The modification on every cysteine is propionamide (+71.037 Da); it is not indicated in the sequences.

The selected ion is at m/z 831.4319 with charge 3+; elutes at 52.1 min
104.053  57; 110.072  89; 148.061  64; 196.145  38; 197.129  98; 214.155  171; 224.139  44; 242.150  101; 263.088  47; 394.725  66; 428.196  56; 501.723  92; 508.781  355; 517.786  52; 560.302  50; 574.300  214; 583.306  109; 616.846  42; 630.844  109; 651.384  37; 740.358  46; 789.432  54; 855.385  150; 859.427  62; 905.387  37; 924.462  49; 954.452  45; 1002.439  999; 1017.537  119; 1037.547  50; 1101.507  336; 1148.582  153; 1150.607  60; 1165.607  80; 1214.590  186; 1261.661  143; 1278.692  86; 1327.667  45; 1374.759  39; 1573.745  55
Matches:
1) QLINTVHIDMLIVPLRDEEDE [almost certain]
Modified residues: none | Chemical formula: C108H178N28O37S | Theoretical neutral mass: 2491.2628 Da | Precursor error: +4.4 ppm | Explained intensity: 87% | Bonds covered: 10 of 20 | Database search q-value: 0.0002 | Order taken from the database: Q1-L2, I3-I8, L15-E19
Peak labels:
148.061	y1
263.088	y2
905.387	y7
1002.439	y8
501.723	y8^2
1101.507	y9
1214.590	y10
1327.667	y11
1573.745	y13
242.150	b2
517.786	b9^2
1165.607	b10
583.306	b10^2
1278.692	b11
224.139	b2-18
651.384	b6-18
789.432	b7-17
394.725	b7-18^2
1017.537	b9-17
508.781	b9-18^2
1148.582	b10-17
574.300	b10-18^2
1261.661	b11-17
630.844	b11-18^2
1374.759	b12-17
214.155	a2
197.129	VP internal
740.358	PLRDEE internal
104.053	imm. M
110.072	imm. H

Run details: The protein sample was treated with trypsin for digestion. Spectra were acquired on Q Exactive.